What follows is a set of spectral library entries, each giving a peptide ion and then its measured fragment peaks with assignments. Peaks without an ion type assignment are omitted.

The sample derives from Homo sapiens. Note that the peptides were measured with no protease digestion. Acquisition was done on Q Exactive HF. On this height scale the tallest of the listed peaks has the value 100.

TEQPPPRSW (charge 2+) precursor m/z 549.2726
739.39/100(y6+)  642.34/21(y5+)  205.10/16(y1+)  101.07/14(immonium Q)  231.10/14(b2+)  84.04/12(immonium E-H2O)  425.22/11(y7-H2O++)  159.09/11(immonium W)
203.10/10(a2+)  545.29/7(y4+)  321.67/6(y5++)  359.16/4(b3+)  213.09/3(b2-H2O+)  102.06/3(immonium E)
Reliability: high